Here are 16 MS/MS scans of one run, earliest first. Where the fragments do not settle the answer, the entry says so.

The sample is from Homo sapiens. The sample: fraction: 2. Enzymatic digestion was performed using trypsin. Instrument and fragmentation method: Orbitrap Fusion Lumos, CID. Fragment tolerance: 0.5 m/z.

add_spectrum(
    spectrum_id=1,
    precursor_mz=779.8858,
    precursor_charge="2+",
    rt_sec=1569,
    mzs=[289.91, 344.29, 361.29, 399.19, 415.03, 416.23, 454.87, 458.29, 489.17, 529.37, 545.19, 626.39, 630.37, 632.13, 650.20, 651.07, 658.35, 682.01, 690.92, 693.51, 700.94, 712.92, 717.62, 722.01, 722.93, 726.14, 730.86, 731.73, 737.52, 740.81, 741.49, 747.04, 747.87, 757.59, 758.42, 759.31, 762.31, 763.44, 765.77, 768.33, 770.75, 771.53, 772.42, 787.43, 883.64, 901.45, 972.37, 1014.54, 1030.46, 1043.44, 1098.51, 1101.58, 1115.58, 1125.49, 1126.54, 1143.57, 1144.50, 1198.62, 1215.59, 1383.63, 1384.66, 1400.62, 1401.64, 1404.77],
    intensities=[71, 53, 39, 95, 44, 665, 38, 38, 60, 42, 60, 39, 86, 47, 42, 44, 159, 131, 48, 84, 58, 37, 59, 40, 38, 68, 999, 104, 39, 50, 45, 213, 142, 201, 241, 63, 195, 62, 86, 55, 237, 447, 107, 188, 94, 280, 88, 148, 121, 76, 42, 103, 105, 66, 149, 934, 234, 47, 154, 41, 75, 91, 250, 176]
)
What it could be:
* [TMT6plex]-NNAEENLEPSGR (confidence 0.99)
Intensity explained: 46% | Cleavages seen: 7 of 11 | Organism: Homo sapiens
Peak identities: 416.23 [y4], 545.19 [y5], 772.42 [y7], 1030.46 [y9], 1101.58 [y10], 1215.59 [y11], 344.29 [b1], 458.29 [b2], 529.37 [b3], 787.43 [b5], 1014.54 [b7], 1143.57 [b8], 1384.66 [b11], 399.19 [y4-17], 1198.62 [y11-17], 1125.49 [b8-18], 1126.54 [b8-17], 630.37 [a4], 1115.58 [a8], 658.35 [b4 or y6], 901.45 [y8 or b6], 770.75 [precursor-18^2], 1144.50 [b8+i]

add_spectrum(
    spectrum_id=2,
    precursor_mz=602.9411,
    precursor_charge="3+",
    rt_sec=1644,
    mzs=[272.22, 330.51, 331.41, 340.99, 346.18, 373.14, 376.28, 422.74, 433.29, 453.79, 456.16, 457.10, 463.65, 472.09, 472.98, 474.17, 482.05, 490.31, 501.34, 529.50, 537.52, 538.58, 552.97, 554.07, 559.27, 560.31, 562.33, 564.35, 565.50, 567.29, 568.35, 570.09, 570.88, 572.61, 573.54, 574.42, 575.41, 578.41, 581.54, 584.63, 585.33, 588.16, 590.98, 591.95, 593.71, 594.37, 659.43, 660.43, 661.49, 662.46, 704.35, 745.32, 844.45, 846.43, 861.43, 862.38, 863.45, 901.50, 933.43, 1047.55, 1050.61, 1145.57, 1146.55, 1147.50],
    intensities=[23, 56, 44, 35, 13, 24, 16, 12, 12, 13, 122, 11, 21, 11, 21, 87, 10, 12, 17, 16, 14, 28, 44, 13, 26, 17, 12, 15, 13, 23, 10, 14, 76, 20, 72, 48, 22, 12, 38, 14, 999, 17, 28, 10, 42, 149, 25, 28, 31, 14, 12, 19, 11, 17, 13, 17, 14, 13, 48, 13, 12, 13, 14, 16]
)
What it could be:
* [TMT6plex]-EDSC[Carbamidomethyl]NAGPEDIQSR (confidence 0.60)
Peak identities: 474.17 [b2], 373.14 [y3-17], 456.16 [b2-18], 457.10 [b2-18+i]

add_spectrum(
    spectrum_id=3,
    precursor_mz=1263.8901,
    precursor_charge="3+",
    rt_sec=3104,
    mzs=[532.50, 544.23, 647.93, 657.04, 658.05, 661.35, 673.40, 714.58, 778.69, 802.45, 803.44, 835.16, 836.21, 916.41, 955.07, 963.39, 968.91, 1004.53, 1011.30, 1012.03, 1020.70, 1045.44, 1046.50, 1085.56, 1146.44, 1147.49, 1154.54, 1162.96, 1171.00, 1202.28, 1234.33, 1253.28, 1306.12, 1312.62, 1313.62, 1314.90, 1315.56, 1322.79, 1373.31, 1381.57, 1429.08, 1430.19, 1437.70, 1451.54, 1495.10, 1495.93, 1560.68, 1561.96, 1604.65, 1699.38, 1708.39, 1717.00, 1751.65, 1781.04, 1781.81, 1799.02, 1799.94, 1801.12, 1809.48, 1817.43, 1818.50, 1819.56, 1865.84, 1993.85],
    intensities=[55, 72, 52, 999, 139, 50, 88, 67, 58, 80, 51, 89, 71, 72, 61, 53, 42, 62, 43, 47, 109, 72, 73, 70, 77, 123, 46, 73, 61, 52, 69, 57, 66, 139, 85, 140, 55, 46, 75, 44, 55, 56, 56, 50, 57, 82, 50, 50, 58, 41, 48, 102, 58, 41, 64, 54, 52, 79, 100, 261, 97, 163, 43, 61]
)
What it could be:
* [TMT6plex]-EGQEENETC[Carbamidomethyl]SGGNENQELQDGC[Carbamidomethyl]SEAFEK[TMT6plex]R (confidence 0.99)
Intensity explained: 42% | Cleavages seen: 12 of 28 | Organism: Homo sapiens
Peak identities: 532.50 [y2], 661.35 [y3], 1312.62 [y9], 657.04 [y9^2], 835.16 [y12^2], 963.39 [y14^2], 1020.70 [y15^2], 1322.79 [y21^2], 1373.31 [y22^2], 1437.70 [y23^2], 544.23 [b3], 673.40 [b4], 802.45 [b5], 916.41 [b6], 1045.44 [b7], 1146.44 [b8], 1604.65 [b13-17], 803.44 [b5+i], 1313.62 [y9+i]

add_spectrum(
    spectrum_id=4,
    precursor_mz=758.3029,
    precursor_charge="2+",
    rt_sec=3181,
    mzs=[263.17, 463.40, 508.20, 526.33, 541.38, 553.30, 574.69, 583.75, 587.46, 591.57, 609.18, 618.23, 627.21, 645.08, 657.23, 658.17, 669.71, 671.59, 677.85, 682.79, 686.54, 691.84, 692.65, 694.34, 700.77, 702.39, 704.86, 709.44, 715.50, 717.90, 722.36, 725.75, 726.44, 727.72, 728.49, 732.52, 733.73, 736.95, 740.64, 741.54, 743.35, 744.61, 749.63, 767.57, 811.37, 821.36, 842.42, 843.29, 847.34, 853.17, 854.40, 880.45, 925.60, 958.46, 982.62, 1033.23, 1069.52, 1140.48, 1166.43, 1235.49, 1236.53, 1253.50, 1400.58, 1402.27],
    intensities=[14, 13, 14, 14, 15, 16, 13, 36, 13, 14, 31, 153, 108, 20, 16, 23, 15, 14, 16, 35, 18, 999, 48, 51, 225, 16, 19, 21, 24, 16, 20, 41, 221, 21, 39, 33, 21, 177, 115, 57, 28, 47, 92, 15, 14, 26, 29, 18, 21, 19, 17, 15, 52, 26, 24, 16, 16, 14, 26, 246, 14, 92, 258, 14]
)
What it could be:
* [TMT6plex]-EM[Oxidation]AEDDDDSFP (confidence 0.90)
Intensity explained: 19% | Cleavages seen: 4 of 10 | Organism: Homo sapiens
Peak identities: 821.36 [b5], 1166.43 [b8], 1253.50 [b9], 1400.58 [b10], 1235.49 [b9-18], 749.63 [precursor-18^2], 1236.53 [b9-18+i]

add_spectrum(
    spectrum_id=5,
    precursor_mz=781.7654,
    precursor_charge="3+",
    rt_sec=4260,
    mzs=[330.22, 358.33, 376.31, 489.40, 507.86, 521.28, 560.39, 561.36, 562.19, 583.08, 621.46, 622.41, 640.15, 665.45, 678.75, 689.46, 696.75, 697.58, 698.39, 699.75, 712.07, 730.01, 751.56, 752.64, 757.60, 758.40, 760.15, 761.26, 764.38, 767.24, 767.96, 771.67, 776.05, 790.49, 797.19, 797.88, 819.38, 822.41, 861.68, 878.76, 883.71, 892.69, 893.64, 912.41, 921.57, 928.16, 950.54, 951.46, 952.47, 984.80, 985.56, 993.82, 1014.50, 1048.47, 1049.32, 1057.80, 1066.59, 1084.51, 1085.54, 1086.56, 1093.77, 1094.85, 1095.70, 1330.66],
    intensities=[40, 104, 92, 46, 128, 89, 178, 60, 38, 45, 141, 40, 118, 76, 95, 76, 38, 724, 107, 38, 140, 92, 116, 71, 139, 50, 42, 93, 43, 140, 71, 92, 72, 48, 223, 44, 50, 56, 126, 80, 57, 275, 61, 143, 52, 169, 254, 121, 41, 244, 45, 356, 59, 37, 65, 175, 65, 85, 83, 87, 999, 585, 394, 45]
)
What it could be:
* [TMT6plex]-QYTEAVK[TMT6plex]DC[Carbamidomethyl]TEALK[TMT6plex] (confidence 0.99)
Intensity explained: 47% | Cleavages seen: 13 of 13 | Organism: Homo sapiens
Peak identities: 376.31 [y1], 489.40 [y2], 560.39 [y3], 689.46 [y4], 790.49 [y5], 950.54 [y6], 712.07 [y8^2], 797.19 [y10^2], 861.68 [y11^2], 912.41 [y12^2], 993.82 [y13^2], 521.28 [b2], 751.56 [b4], 822.41 [b5], 921.57 [b6], 640.15 [b7^2], 697.58 [b8^2], 892.69 [b11^2], 928.16 [b12^2], 330.22 [a1], 358.33 [b1 or y1-18], 984.80 [b13^2 or y13-18^2], 776.05 [precursor-18^3], 561.36 [y3+i], 752.64 [b4+i], 951.46 [y6+i]

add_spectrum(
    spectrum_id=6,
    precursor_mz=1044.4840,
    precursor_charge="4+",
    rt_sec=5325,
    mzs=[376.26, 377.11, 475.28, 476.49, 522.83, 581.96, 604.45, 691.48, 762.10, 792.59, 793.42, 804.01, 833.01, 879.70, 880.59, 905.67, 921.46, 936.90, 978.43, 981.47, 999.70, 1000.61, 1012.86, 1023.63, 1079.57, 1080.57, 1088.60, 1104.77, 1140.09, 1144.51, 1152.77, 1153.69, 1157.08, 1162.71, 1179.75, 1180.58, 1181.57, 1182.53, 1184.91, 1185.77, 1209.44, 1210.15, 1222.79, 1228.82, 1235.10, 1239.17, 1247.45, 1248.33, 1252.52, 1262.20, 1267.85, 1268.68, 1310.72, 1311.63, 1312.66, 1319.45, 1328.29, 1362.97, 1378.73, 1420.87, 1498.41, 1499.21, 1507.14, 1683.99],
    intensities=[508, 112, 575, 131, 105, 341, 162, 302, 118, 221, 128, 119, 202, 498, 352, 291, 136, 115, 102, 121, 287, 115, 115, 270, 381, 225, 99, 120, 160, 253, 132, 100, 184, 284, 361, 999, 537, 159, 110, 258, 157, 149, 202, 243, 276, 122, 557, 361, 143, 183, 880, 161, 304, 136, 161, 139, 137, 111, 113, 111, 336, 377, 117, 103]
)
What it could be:
* [TMT6plex]-ESDSTQTTTPSASC[Carbamidomethyl]PESNSVNQVEDMEIETSEVK[TMT6plex] (confidence 0.90)
Intensity explained: 36% | Cleavages seen: 12 of 33 | Organism: Homo sapiens
Peak identities: 376.26 [y1], 475.28 [y2], 604.45 [y3], 691.48 [y4], 792.59 [y5], 921.46 [y6], 1247.45 [y20^2], 1498.41 [y25^2], 978.43 [b7], 1079.57 [b8], 1180.58 [b9], 1319.45 [b23^2], 1507.14 [b26^2], 377.11 [y1+i], 793.42 [y5+i], 1080.57 [b8+i], 1181.57 [b9+i]

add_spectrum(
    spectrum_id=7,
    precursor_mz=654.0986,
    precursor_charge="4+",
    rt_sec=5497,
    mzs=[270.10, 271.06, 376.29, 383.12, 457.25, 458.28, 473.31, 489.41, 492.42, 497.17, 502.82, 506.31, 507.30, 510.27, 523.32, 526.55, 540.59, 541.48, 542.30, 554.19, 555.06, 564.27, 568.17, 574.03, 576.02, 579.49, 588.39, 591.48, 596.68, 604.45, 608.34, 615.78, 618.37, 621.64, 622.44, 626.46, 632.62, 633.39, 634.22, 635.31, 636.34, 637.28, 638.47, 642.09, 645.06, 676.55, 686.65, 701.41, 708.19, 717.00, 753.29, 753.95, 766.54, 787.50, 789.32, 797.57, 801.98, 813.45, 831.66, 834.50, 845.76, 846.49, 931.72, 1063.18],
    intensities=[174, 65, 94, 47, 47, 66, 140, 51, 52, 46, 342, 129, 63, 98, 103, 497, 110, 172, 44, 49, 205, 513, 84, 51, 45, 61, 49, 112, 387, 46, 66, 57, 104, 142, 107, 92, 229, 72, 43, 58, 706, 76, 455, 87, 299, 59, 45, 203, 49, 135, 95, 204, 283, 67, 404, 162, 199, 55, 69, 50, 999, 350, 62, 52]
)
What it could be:
* [TMT6plex]-NEDIPNVAVYPHNGM[Oxidation]IDLK[TMT6plex] (confidence 0.99)
Intensity explained: 24% | Cleavages seen: 11 of 18 | Organism: Homo sapiens
Peak identities: 376.29 [y1], 489.41 [y2], 604.45 [y3], 635.31 [y9^2], 717.00 [y10^2], 766.54 [y11^2], 801.98 [y12^2], 568.17 [y13^3], 638.47 [y15^3], 473.31 [b2], 588.39 [b3], 701.41 [b4], 591.48 [b9^2], 1063.18 [b17^2], 626.46 [y9-18^2], 846.49 [y5-18 or b13^2]

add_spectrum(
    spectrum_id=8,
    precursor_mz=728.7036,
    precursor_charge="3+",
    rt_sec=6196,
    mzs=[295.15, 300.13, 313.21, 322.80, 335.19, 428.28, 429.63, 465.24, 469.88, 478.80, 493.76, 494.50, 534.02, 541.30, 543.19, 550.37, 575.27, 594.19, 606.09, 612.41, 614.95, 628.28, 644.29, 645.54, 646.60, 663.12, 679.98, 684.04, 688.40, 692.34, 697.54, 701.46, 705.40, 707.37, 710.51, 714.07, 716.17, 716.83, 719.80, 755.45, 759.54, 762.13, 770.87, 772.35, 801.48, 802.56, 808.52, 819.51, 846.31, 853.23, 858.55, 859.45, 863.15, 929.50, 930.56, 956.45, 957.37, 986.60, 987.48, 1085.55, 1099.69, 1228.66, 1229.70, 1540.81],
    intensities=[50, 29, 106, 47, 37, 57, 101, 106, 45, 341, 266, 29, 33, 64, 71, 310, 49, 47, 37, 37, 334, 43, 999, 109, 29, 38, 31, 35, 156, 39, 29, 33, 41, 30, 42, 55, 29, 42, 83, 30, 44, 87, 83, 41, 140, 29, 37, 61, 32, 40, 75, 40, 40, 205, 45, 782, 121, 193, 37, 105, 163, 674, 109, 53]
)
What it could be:
* [TMT6plex]-DFPVLGAGLEPSQPPDC[Carbamidomethyl]R (confidence 0.99)
Intensity explained: 79% | Cleavages seen: 11 of 17 | Organism: Homo sapiens
Peak identities: 335.19 [y2], 644.29 [y5], 322.80 [y5^2], 772.35 [y6], 956.45 [y8], 478.80 [y8^2], 1085.55 [y9], 543.19 [y9^2], 628.28 [y11^2], 692.34 [y13^2], 688.40 [b4], 801.48 [b5], 858.55 [b6], 929.50 [b7], 465.24 [b7^2], 986.60 [b8], 493.76 [b8^2], 1099.69 [b9], 550.37 [b9^2], 1228.66 [b10], 614.95 [b10^2], 1540.81 [b13], 770.87 [b13^2], 819.51 [b14^2], 541.30 [b9-18^2], 762.13 [b13-18^2], 802.56 [b5+i], 930.56 [b7+i], 957.37 [y8+i], 987.48 [b8+i], 1229.70 [b10+i]

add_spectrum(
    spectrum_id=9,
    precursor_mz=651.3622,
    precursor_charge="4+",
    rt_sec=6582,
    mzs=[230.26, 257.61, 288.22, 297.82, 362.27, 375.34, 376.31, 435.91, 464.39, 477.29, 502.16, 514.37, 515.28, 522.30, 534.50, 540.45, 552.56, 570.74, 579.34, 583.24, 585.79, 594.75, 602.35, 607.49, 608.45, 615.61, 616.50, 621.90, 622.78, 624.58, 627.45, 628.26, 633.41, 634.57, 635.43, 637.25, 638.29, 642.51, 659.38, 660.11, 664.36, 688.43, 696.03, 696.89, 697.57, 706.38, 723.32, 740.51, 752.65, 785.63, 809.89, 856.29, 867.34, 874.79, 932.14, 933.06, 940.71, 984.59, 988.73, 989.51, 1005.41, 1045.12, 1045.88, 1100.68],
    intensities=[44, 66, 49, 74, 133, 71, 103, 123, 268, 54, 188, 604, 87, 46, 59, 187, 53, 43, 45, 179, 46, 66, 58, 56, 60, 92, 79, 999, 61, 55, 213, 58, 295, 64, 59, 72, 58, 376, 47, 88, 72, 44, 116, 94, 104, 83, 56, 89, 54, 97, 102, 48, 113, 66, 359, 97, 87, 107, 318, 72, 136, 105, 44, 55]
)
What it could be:
* [TMT6plex]-HVQEFYK[TMT6plex]LDEDIIPELR (confidence 0.99)
Intensity explained: 58% | Cleavages seen: 12 of 16 | Organism: Homo sapiens
Peak identities: 288.22 [y2], 514.37 [y4], 627.45 [y5], 740.51 [y6], 984.59 [y8], 785.63 [y11^2], 867.34 [y12^2], 940.71 [y13^2], 1005.41 [y14^2], 297.82 [b3^2], 362.27 [b4^2], 435.91 [b5^2], 696.03 [b7^2], 752.65 [b8^2], 502.16 [b8^3], 809.89 [b9^2], 540.45 [b9^3], 874.79 [b10^2], 932.14 [b11^2], 621.90 [b11^3], 988.73 [b12^2], 1045.12 [b13^2], 706.38 [b4-17], 515.28 [y4+i], 628.26 [y5+i]

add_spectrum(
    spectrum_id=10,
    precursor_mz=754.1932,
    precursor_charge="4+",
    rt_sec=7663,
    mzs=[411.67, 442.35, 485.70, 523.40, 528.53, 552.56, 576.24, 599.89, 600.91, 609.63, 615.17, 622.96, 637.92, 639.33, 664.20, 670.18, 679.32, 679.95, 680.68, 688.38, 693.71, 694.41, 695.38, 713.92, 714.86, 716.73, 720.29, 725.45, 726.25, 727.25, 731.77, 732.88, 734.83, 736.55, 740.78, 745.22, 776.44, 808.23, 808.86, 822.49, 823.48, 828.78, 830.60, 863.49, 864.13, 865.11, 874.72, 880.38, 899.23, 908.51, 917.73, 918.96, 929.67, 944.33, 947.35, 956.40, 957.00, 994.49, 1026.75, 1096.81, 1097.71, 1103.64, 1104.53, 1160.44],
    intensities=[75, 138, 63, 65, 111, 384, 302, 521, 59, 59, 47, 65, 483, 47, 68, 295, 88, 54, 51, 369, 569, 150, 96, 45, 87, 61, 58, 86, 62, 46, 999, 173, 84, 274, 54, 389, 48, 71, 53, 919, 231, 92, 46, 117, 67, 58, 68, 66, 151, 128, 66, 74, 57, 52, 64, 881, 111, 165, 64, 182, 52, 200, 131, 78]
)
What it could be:
* [TMT6plex]-K[TMT6plex]LPGTTLTALEAAANPALPSDFK[TMT6plex] (confidence 0.90)
Intensity explained: 31% | Cleavages seen: 6 of 22 | Organism: Homo sapiens
Peak identities: 523.40 [y2], 725.45 [y4], 822.49 [y5], 1103.64 [y8], 552.56 [y8^2], 680.68 [y11^2], 899.23 [b14^2], 956.40 [b15^2], 1096.81 [b18^2], 863.49 [b13^2 or y15-18^2], 823.48 [y5+i], 1104.53 [y8+i]

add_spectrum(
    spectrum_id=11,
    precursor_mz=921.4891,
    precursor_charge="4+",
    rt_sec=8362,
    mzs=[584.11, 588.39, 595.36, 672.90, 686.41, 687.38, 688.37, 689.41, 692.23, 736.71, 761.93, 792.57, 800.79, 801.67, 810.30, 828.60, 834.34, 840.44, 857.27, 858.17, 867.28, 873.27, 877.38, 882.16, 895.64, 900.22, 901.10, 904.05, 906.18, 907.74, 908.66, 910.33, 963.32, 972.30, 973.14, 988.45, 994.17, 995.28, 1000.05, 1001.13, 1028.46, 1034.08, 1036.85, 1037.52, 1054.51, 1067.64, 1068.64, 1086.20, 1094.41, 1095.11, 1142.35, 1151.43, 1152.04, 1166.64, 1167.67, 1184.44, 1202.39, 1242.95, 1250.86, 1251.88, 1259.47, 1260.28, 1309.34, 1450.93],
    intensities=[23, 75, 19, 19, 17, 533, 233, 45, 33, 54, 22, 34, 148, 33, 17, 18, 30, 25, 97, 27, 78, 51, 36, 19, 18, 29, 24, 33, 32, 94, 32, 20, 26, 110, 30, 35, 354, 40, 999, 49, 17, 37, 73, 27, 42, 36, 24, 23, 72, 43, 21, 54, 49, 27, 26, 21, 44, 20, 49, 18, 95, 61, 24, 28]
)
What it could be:
* [TMT6plex]-SEAAVPPWVDTNDEETIQQQILALSADK[TMT6plex]R (confidence 0.99)
Intensity explained: 32% | Cleavages seen: 8 of 28 | Organism: Homo sapiens
Peak identities: 800.79 [y12^2], 857.27 [y13^2], 907.74 [y14^2], 972.30 [y15^2], 1259.47 [y20^2], 588.39 [b4], 687.38 [b5], 1067.64 [b8], 1166.64 [b9], 688.37 [b5+i], 1068.64 [b8+i]

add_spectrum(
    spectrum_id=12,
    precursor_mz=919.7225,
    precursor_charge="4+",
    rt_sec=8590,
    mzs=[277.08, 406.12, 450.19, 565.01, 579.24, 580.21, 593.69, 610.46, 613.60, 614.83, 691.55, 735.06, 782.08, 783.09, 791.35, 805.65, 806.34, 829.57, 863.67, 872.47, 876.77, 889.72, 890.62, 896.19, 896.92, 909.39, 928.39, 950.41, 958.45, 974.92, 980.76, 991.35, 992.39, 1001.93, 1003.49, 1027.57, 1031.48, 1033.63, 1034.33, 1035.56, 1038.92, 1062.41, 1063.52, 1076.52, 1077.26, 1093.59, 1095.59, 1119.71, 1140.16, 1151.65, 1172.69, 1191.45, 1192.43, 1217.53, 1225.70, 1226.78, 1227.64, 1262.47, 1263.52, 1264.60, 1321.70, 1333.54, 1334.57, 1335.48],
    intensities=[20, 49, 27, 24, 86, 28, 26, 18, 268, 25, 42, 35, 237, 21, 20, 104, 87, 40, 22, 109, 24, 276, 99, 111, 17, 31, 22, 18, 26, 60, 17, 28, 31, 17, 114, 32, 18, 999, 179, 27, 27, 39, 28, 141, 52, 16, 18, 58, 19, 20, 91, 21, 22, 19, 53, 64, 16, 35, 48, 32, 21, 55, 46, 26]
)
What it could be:
* [Acetyl]-MFEEPEWAEAAPVAAGLGPVISRPPPAASSQNK[TMT6plex] (confidence 0.99)
Intensity explained: 72% | Cleavages seen: 15 of 32 | Organism: Homo sapiens
Peak identities: 863.67 [y6], 565.01 [y9^2], 1225.70 [y10], 613.60 [y10^2], 691.55 [y11^2], 735.06 [y12^2], 889.72 [y15^2], 974.92 [y17^2], 1003.49 [y18^2], 782.08 [y22^3], 805.65 [y23^3], 872.47 [y25^3], 896.19 [y26^3], 1033.63 [y29^3], 1076.52 [y30^3], 450.19 [b3], 579.24 [b4], 991.35 [b7], 1062.41 [b8], 1191.45 [b9], 1262.47 [b10], 1333.54 [b11], 1034.33 [a8], 580.21 [b4+i], 1063.52 [b8+i], 1334.57 [b11+i]

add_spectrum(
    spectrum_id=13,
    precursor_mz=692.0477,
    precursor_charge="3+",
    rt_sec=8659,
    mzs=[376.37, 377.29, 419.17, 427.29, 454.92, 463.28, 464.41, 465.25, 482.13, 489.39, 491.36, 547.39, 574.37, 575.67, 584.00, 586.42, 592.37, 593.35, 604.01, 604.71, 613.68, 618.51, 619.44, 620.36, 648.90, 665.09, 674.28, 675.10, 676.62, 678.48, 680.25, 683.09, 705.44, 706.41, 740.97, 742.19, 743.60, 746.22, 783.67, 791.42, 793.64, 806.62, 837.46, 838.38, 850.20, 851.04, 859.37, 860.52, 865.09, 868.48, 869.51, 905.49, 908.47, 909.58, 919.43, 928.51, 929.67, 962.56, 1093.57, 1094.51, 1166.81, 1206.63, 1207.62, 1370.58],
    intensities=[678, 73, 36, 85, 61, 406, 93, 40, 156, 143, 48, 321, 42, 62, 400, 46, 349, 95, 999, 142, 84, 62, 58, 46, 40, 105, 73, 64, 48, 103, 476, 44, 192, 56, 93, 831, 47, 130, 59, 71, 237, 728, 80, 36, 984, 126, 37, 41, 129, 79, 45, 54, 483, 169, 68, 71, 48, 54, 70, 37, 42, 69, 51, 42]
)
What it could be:
* [TMT6plex]-FSLDAAAGMLYLESK[TMT6plex] (confidence 0.99)
Intensity explained: 61% | Cleavages seen: 9 of 14 | Organism: Homo sapiens
Peak identities: 376.37 [y1], 463.28 [y2], 592.37 [y3], 705.44 [y4], 868.48 [y5], 491.36 [y6^2], 377.29 [b1], 905.49 [b7], 962.56 [b8], 482.13 [b8^2], 1093.57 [b9], 547.39 [b9^2], 1206.63 [b10], 604.01 [b10^2], 742.19 [b12^2], 806.62 [b13^2], 850.20 [b14^2], 574.37 [y3-18], 464.41 [y2+i], 593.35 [y3+i], 706.41 [y4+i], 869.51 [y5+i], 1094.51 [b9+i], 1207.62 [b10+i]

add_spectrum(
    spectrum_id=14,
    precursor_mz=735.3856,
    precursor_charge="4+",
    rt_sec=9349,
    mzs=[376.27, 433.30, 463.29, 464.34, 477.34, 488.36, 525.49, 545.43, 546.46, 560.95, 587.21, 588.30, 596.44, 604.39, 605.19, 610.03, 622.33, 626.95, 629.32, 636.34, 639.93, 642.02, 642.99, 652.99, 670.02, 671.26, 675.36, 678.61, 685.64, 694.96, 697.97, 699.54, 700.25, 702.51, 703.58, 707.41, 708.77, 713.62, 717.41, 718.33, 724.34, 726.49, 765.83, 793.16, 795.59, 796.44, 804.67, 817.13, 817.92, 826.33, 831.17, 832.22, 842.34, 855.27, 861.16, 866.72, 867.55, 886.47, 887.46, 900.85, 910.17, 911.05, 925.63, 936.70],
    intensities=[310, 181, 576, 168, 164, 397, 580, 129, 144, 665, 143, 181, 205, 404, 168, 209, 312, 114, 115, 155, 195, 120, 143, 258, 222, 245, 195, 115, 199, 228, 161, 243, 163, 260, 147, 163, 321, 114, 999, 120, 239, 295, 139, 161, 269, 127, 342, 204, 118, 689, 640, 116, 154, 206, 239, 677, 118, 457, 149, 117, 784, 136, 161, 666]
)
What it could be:
* [TMT6plex]-YNTAADALAALVDAAASAPQM[Oxidation]DVSK[TMT6plex] (confidence 0.90)
Intensity explained: 30% | Cleavages seen: 5 of 24 | Organism: Homo sapiens
Peak identities: 376.27 [y1], 463.29 [y2], 604.39 [y9^2], 795.59 [b14^2], 831.17 [b15^2], 866.72 [b16^2], 525.49 [y7^2 or b8^2], 560.95 [y8^2 or b9^2], 910.17 [y16^2 or b17^2], 464.34 [y2+i]

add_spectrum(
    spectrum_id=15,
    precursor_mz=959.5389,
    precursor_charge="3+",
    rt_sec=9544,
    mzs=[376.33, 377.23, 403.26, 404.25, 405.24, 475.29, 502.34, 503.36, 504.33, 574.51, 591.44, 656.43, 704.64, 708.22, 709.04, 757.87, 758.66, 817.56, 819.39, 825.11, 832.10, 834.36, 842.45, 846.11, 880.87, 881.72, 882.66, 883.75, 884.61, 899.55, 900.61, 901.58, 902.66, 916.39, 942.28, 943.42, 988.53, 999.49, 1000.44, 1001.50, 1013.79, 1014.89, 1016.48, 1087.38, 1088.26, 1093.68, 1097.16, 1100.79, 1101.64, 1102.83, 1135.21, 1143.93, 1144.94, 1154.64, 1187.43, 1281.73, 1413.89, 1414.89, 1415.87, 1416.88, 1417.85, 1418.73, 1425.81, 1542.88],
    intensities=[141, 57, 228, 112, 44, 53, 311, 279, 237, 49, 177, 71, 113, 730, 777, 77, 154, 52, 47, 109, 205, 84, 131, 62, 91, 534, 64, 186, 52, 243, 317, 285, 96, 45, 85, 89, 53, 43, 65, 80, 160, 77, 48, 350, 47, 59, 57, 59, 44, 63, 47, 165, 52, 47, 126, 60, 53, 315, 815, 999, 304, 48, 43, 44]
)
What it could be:
* [TMT6plex]-AELLGETPIQGSATSVLEFLSQK[TMT6plex] (confidence 0.90)
Intensity explained: 18% | Cleavages seen: 11 of 22 | Organism: Homo sapiens
Peak identities: 376.33 [y1], 591.44 [y3], 1093.68 [y7], 656.43 [b4], 842.45 [b6], 943.42 [b7], 1281.73 [b10], 1425.81 [b12], 1013.79 [b18^2], 1087.38 [b19^2], 1143.93 [b20^2], 1187.43 [b21^2], 574.51 [y3-17], 883.75 [b16-18^2], 704.64 [y4 or b12-18^2]

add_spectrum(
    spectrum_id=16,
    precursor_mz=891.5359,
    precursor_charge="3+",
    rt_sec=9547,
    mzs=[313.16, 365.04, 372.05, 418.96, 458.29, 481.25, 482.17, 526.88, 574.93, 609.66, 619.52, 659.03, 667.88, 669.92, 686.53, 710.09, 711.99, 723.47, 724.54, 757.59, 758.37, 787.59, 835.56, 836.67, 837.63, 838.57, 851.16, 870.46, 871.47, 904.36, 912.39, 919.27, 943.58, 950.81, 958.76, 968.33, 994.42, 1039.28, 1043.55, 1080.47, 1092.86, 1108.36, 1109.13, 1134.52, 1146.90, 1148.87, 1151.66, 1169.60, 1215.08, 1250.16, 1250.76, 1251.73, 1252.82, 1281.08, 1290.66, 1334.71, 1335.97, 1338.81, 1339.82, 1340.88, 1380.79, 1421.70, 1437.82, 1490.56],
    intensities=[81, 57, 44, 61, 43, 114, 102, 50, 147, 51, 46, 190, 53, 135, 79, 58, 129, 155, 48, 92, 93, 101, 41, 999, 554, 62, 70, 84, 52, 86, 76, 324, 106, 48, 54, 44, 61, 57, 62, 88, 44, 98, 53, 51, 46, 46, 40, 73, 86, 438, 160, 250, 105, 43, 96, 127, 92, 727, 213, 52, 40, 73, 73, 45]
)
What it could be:
* [TMT6plex]-APVIIIPQSSVSPNAVIADLGLIR (confidence 0.90)
Intensity explained: 62% | Cleavages seen: 10 of 23 | Organism: Homo sapiens
Peak identities: 458.29 [y4], 686.53 [y6], 757.59 [y7], 1251.73 [y12], 1338.81 [y13], 669.92 [y13^2], 1437.82 [y14], 919.27 [y18^2], 723.47 [b5], 836.67 [b6], 1148.87 [b9], 574.93 [b9^2], 1334.71 [b11], 1421.70 [b12], 958.76 [b17^2], 1108.36 [b20^2], 1250.16 [b23^2], 870.46 [y8 or y17^2], 724.54 [b5+i], 837.63 [b6+i], 1252.82 [y12+i], 1339.82 [y13+i]